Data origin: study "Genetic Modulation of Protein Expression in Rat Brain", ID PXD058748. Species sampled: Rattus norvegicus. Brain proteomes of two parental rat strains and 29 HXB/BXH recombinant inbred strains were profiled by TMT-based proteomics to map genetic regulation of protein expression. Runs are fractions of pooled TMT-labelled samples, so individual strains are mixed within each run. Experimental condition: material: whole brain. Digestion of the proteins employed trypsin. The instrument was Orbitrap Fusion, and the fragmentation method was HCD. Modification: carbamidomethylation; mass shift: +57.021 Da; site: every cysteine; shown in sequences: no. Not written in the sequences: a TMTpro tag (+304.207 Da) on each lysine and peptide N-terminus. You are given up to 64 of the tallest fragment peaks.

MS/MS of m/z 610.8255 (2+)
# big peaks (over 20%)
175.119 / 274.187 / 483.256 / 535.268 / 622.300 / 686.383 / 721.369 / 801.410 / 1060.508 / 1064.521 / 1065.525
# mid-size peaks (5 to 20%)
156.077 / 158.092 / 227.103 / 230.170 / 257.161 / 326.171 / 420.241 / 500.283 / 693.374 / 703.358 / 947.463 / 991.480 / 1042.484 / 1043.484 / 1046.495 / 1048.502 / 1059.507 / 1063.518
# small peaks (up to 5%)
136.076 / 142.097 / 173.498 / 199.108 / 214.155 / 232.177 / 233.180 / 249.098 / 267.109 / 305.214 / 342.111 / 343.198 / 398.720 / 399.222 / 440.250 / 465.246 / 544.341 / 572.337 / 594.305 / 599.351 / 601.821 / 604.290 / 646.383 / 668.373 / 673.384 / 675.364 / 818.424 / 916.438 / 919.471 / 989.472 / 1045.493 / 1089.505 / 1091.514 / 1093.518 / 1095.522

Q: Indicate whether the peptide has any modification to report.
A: Nope.

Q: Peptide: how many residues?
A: Number of residues: 8.

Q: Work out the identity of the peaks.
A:
175.119 → y1
274.187 → y2
500.283 → y4
599.351 → y5
686.383 → y6
801.410 → y7
420.241 → b1
535.268 → b2
622.300 → b3
721.369 → b4
818.424 → b5
947.463 → b6
158.092 → y1-NH3
257.161 → y2-NH3
483.256 → y4-NH3
668.373 → y6-H2O
604.290 → b3-H2O
703.358 → b4-H2O
594.305 → a3
693.374 → a4
919.471 → a6
601.821 → parent-H2O++
199.108 → internal PE-CO
227.103 → internal PE
326.171 → internal VPE
305.214 → intact tag

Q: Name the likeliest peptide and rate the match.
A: {"DDSVPEVR": "99%"}

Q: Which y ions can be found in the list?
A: y1, y2, y4, y5, y6 and y7.